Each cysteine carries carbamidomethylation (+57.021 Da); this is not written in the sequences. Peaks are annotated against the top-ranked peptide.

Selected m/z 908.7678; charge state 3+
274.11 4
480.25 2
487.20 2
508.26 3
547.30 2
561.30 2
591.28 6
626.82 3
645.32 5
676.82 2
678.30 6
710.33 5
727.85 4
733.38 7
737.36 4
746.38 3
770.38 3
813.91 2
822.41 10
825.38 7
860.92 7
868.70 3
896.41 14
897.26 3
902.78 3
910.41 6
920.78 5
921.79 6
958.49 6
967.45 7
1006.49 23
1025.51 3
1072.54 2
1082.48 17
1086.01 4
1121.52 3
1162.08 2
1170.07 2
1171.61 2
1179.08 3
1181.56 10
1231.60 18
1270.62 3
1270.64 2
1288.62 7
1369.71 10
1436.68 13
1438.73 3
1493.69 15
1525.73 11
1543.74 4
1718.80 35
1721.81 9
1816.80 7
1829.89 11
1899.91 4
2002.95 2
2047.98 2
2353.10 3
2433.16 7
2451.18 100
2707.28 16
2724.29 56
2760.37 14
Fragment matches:
b2: 274.11
internal PIAHQ: 547.30
y4: 591.28
y5: 678.30
y13-17(2+): 710.33
b13-18(2+): 727.85
internal PIAHQW: 733.38
y6: 825.38
y7: 896.41
precursor-18(3+): 902.78
y8: 967.45
b8: 1006.49
y9: 1082.48
y10: 1181.56
b10: 1231.60
b11-18: 1270.62
b11: 1288.62
y13: 1436.68
y14: 1493.69
b14-18: 1525.73
b14: 1543.74
y16: 1718.80
b18: 1899.91
y22-18: 2433.16
y22: 2451.18
precursor: 2724.29
Best candidate: SWPIAHQWPQGPSAVDAAFSWEEK, 90%
Calculated mass: 2723.2769 Da | Intensity explained: 68% | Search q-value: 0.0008 | From protein: Hemopexin (HPX, P02790) | Position in protein: 294-317 | Specificity: one end was not made by the enzyme

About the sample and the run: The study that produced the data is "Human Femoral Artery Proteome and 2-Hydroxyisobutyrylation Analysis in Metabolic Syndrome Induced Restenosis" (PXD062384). The sample comes from Homo sapiens. The protease used was trypsin. The mass spectrometer was timsTOF Pro. The software merged each recognised isotope cluster into one peak at charge 1.